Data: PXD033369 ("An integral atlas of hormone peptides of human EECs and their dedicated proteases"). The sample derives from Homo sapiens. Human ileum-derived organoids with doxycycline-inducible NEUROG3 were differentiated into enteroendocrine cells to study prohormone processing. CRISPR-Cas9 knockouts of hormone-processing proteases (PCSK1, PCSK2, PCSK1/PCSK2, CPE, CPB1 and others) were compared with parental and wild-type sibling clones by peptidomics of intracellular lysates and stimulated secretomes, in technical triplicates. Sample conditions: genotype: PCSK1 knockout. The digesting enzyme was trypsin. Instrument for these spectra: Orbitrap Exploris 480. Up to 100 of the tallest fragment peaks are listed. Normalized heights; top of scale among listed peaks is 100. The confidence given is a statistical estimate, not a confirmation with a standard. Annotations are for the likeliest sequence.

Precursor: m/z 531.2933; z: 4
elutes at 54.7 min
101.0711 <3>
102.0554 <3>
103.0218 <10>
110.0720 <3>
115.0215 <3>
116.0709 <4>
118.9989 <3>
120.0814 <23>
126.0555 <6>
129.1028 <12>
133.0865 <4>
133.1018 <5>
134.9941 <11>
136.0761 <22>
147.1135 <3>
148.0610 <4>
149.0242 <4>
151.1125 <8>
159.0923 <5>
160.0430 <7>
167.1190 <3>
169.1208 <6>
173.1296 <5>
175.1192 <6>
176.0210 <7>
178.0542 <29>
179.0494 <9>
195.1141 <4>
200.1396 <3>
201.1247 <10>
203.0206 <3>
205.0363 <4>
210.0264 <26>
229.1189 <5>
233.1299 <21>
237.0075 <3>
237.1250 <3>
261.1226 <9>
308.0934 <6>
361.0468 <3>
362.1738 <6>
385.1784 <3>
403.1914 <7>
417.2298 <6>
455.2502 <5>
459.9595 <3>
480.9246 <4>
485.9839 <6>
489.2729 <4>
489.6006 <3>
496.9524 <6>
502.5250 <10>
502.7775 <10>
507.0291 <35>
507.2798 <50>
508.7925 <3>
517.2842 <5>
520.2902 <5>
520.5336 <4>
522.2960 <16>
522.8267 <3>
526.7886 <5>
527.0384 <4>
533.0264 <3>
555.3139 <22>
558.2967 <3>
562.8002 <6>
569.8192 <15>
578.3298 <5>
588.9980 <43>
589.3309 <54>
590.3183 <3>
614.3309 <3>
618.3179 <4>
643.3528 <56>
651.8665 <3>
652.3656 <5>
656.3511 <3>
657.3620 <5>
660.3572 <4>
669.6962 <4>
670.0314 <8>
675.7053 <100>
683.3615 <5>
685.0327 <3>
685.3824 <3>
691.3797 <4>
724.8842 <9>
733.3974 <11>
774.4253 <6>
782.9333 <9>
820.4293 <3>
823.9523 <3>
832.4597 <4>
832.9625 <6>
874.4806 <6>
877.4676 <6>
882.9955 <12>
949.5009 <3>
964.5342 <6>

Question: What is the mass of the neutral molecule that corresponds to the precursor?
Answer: The value is 2121.144 Da, the product of (m/z − 1.00728) and 4.

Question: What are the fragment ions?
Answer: y1 +R at 175.12; y5 at 590.32; y10^2 at 578.33; y11^2 +F at 651.87; y12^2 +Y at 733.40; y12^3 at 489.27; y13^2 +V at 782.93; y13^3 at 522.30; y14^2 +V at 832.46; y14^3 at 555.31; y15^2 +T at 883.00; y15^3 at 589.00; y16^2 +Y at 964.53; y16^3 at 643.35; y17^3 +P at 675.71; y17^4 at 507.03; b2 +PP at 195.11; b5 +YTV at 558.30; b6 +V at 657.36; b7 +Y at 820.43; b11^2 at 660.36; y10-NH3^2 at 569.82; y12-NH3^2 at 724.88; y13-NH3^2 at 774.43; y14-NH3^2 at 823.95; y15-NH3^2 at 874.48; b8-H2O at 949.50; a2 at 167.12; prec-H2O^4 at 526.79; prec-NH3^4 at 527.04; internal TV-CO at 173.13; internal TV at 201.12; internal PY-CO at 233.13; internal PY at 261.12; internal PYT at 362.17; Imm-F at 120.08; Imm-Y at 136.08; y17^4 iso1 at 507.28; y15^3 iso1 at 589.33; y14^2 iso1 at 832.96

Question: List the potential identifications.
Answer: PPYTVVYFPVRGRC[+57.0215]AALR 0.99